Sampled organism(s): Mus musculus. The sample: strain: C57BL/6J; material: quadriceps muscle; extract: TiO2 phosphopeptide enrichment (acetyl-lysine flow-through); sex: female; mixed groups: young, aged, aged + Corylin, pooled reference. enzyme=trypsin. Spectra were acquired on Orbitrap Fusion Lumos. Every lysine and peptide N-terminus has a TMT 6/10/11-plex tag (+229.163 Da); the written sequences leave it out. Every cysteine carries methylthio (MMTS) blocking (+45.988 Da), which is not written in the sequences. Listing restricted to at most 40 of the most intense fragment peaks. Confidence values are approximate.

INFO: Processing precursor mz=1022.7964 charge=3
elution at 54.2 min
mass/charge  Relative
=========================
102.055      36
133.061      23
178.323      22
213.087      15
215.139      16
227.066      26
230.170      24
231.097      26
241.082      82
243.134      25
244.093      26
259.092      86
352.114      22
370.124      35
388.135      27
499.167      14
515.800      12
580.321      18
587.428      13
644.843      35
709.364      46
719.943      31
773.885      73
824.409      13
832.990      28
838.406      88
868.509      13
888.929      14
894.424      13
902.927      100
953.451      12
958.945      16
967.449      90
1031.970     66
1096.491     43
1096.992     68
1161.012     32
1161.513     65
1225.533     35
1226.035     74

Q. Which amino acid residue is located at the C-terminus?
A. Residue: asparagine (N).

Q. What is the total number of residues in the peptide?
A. 21 amino acid residues.

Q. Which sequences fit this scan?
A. {"KQGEEEEEEEEEEEEEILEEN": "99%"}

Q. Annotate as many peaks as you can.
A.
mz,ion
102.055,immonium E
133.061,y1
215.139,internal EI-CO
230.170,tag ion
231.097,internal EE-CO
241.082,internal EE-H2O
243.134,internal EI
244.093,y2-H2O
259.092,internal EE
370.124,internal EEE-H2O
388.135,internal EEE
515.800,b5^2
580.321,b6^2
587.428,b1
644.843,b7^2
709.364,b8^2
773.885,b9^2
838.406,b10^2
902.927,b11^2
967.449,b12^2
1031.970,b13^2
1096.491,b14^2
1096.992,b14^2 13C
1161.012,b15^2
1161.513,b15^2 13C
1225.533,b16^2
1226.035,b16^2 13C

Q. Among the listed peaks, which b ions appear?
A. b1, b5, b6, b7, b8, b9, b10, b11, b12, b13, b14, b15 and b16.